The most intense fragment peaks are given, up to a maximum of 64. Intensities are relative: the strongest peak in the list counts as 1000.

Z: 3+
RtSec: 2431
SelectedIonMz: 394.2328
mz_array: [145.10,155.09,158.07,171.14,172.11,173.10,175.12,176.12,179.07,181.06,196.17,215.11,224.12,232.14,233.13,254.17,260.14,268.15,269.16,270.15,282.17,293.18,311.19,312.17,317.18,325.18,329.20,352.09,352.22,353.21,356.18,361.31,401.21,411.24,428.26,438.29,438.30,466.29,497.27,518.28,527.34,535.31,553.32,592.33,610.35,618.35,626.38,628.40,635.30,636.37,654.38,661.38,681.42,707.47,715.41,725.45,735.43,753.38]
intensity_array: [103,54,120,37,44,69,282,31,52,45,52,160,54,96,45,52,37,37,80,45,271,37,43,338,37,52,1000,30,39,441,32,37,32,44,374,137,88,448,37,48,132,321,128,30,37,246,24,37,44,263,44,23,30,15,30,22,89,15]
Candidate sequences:
1. [iTRAQ4plex]-HAISTVVPGR	99%
PTMs: an iTRAQ 4-plex tag on the N-terminus
Theoretical neutral mass: 1179.6846 Da
Precursor error: -6.8 ppm
Share of listed intensity explained: 72%
Cleavages seen: 9 of 9
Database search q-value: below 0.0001
Protein: RNA-binding protein Hfq (hfq, A0A2W1KGE5)
Location: 60-69
Protein's organism: Acidithiobacillus ferrooxidans
Fragment assignments: y3 329.20 | b3 466.29 | b2 353.21 | y4 428.26 | y3-NH3 312.17 | b4-H2O 535.31 | y1 175.12 | b1 282.17 | b5-H2O 636.37 | y2-NH3 215.11 | a3 438.29 | y5 527.34 | b4 553.32 | y2 232.14 | b6-H2O 735.43 | a1 254.17 | y4-NH3 411.24 | b5 654.38 | y3-H2O 311.19 | y1 13C 176.12 | y7 715.41 | a5 626.38

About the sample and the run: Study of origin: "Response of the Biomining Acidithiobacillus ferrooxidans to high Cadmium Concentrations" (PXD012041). Biological source: Acidithiobacillus ferrooxidans ATCC 53993. Experimental condition: strain: ATCC 53993; material: cells; itraq mix: control (114), adapted to 100 mM CdSO4 (115), 60 min shock in 75 mM CdSO4 (116). Cleaved with trypsin. Instrument used: TripleTOF 5600.